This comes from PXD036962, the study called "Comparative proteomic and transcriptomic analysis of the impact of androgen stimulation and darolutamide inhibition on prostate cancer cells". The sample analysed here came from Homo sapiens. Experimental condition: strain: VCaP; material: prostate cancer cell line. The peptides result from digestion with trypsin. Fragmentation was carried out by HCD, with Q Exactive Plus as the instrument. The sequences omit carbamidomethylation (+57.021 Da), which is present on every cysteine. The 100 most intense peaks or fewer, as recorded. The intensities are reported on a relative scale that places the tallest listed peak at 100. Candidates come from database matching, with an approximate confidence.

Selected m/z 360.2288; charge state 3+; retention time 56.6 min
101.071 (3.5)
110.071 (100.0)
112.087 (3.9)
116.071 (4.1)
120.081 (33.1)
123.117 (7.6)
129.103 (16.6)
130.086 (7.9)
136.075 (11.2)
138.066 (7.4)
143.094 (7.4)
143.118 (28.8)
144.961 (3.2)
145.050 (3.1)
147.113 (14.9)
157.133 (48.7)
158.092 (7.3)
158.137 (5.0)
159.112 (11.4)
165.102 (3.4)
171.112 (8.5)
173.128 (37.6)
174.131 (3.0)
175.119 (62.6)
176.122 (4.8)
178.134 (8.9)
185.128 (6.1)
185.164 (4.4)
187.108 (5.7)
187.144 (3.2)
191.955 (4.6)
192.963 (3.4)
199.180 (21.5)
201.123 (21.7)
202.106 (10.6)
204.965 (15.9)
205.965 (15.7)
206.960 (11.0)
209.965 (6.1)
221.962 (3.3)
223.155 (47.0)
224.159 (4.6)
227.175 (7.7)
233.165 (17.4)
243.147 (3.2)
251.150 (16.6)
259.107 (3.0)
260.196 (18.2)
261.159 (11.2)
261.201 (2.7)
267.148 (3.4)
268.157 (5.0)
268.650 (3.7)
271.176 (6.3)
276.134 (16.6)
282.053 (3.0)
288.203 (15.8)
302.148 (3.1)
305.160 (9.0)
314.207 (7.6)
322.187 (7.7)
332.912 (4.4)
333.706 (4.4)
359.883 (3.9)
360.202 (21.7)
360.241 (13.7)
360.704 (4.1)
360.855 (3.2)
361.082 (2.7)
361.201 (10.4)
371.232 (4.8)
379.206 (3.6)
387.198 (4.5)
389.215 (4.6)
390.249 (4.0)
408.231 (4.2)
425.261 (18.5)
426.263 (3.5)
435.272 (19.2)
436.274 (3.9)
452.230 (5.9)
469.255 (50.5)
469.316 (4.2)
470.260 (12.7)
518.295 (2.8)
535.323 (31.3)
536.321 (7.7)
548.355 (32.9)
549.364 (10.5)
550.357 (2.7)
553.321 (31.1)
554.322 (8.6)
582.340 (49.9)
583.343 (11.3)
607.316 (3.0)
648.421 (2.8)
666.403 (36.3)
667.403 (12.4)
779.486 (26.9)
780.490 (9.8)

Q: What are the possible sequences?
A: {"VSLLIQHLR": 0.99}

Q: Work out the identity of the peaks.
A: 101.071 = imm(Q); 110.071 = imm(H); 112.087 = imm(R-NH3); 158.092 = y1-NH3+; 159.112 = a2+; 175.119 = y1+; 176.122 = y1+ isotope; 187.108 = b2+; 268.650 = y4-NH3++; 271.176 = y2-NH3+; 288.203 = y2+; 314.207 = internal SLL; 333.706 = y5++; 379.206 = internal IQH; 390.249 = y6++; 408.231 = y3-NH3+; 425.261 = y3+; 426.263 = y3+ isotope; 553.321 = y4+; 554.322 = y4+ isotope; 666.403 = y5+; 667.403 = y5+ isotope; 779.486 = y6+; 780.490 = y6+ isotope

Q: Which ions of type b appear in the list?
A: b2.